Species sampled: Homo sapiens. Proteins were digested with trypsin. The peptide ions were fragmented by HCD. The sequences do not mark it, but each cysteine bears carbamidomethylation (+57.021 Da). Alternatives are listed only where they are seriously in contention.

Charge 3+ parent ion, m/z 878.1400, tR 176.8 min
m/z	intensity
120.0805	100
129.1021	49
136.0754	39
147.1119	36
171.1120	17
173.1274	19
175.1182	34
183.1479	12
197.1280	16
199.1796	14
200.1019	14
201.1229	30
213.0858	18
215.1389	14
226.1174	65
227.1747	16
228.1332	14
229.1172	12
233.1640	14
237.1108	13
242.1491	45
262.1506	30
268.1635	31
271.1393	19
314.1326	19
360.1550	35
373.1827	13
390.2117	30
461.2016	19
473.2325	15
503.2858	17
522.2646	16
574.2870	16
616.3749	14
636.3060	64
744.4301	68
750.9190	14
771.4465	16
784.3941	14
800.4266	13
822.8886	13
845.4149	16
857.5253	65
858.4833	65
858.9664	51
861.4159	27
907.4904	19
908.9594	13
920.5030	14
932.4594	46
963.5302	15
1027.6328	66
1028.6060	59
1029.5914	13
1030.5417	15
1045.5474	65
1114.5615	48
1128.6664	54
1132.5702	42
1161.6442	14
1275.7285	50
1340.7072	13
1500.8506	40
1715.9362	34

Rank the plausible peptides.
[Carbamyl]-DIIHNPQALSPQFTGILQLLQSR (0.99)

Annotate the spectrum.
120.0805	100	imm(F)
129.1021	49	n/a
136.0754	39	n/a
147.1119	36	n/a
171.1120	17	internal GI
173.1274	19	internal LS-CO
175.1182	34	y1
183.1479	12	n/a
197.1280	16	n/a
199.1796	14	internal II-CO
200.1019	14	internal QA
201.1229	30	internal LS
213.0858	18	n/a
215.1389	14	n/a
226.1174	65	internal PQ
227.1747	16	internal II
228.1332	14	n/a
229.1172	12	n/a
233.1640	14	n/a
237.1108	13	n/a
242.1491	45	internal LQ
262.1506	30	y2
268.1635	31	n/a
271.1393	19	n/a
314.1326	19	n/a
360.1550	35	n/a
373.1827	13	y3-NH3
390.2117	30	y3
461.2016	19	n/a
473.2325	15	n/a
503.2858	17	y4
522.2646	16	b4
574.2870	16	n/a
616.3749	14	y5
636.3060	64	b5
744.4301	68	y6
750.9190	14	y13^2
771.4465	16	n/a
784.3941	14	n/a
800.4266	13	n/a
822.8886	13	n/a
845.4149	16	n/a
857.5253	65	y7
858.4833	65	n/a
858.9664	51	n/a
861.4159	27	b7
907.4904	19	n/a
908.9594	13	n/a
920.5030	14	n/a
932.4594	46	b8
963.5302	15	n/a
1027.6328	66	y9
1028.6060	59	n/a
1029.5914	13	n/a
1030.5417	15	n/a
1045.5474	65	b9
1114.5615	48	b10-H2O
1128.6664	54	y10
1132.5702	42	b10
1161.6442	14	n/a
1275.7285	50	y11
1340.7072	13	n/a
1500.8506	40	y13
1715.9362	34	n/a

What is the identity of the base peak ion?
That's imm(F) at m/z 120.0805, in other words the immonium ion of phenylalanine.

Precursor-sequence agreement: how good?
Expected m/z 878.1450; deviation -5.7 ppm.